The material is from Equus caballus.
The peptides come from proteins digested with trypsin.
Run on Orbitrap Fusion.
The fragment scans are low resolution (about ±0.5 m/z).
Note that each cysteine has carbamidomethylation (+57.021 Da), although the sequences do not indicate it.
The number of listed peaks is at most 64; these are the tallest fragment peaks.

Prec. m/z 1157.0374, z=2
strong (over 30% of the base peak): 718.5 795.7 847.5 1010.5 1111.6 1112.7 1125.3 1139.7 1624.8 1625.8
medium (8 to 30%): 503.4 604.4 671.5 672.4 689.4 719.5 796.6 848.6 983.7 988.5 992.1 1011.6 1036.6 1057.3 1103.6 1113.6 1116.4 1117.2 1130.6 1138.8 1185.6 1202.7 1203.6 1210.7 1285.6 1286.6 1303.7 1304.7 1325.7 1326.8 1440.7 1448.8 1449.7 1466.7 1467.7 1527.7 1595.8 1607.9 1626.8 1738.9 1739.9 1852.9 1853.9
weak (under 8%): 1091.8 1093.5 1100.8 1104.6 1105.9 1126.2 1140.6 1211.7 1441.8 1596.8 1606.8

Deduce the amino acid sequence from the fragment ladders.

Precursor m/z = 1157.0374, charge = 2+, neutral mass = 2312.060 Da.

The y ions, taken from the C-terminus, build up from water plus a proton (19.018):
y ion 503.4: +484.4 = a stretch of undetermined residues
y ion 604.4: +101.0 = T
y ion 718.5: +114.1 = N
y ion 847.5: +129.0 = E
y ion 1010.5: +163.0 = Y
y ion 1111.6: +101.1 = T
y ion 1210.7: +99.1 = V
y ion 1325.7: +115.0 = D
y ion 1440.7: +115.0 = D
y ion 1527.7: +87.0 = S
y ion 1624.8: +97.1 = P
y ion 1738.9: +114.1 = N
y ion 1852.9: +114.0 = N
From the last y ion to the intact peptide (MH+): 460.2 = a stretch of undetermined residues

Here is the b series, read from the N-terminus and starting from a proton (1.007):
b ion 689.4: +688.4 = a stretch of undetermined residues
b ion 988.5: +299.1 = a gap that fits L/I + W (order open)
b ion 1103.6: +115.1 = D
b ion 1202.7: +99.1 = V
b ion 1303.7: +101.0 = T
b ion 1466.7: +163.0 = Y
b ion 1595.8: +129.1 = E

Putting the steps together: <gap 460.2>NNPSDDVTYENT<gap 484.4>. This is not a full sequence.

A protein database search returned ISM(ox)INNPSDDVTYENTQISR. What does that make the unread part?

ISM(ox)I weighs 460.236, for the gap of 460.2.
QISR weighs 484.276, for the gap of 484.4.
The peptide's calculated mass is 2312.059 Da.

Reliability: near certain, 99%
Ion assignments: {"y4": 503.4, "y5": 604.4, "b6-H2O": 671.5, "b6-NH3": 672.4, "b6": 689.4, "y6": 718.5, "y6+i": 719.5, "y7": 847.5, "y7+i": 848.6, "y17²⁺": 983.7, "b9": 988.5, "y8": 1010.5, "y8+i": 1011.6, "y18²⁺": 1057.3, "y19-H2O²⁺": 1091.8, "y9-H2O": 1093.5, "y19²⁺": 1100.8, "b10": 1103.6, "b10+i": 1104.6, "y9": 1111.6, "y9+i": 1112.7, "b11-NH3": 1185.6, "b11": 1202.7, "b11+i": 1203.6, "y10": 1210.7, "y10+i": 1211.7, "b12-H2O": 1285.6, "b12": 1303.7, "b12+i": 1304.7, "y11": 1325.7, "y11+i": 1326.8, "y12": 1440.7, "y12+i": 1441.8, "b13-H2O": 1448.8, "b13-NH3": 1449.7, "b13": 1466.7, "b13+i": 1467.7, "y13": 1527.7, "b14": 1595.8, "b14+i": 1596.8, "y14-H2O": 1606.8, "y14": 1624.8, "y14+i": 1625.8, "y15": 1738.9, "y15+i": 1739.9, "y16": 1852.9, "y16+i": 1853.9}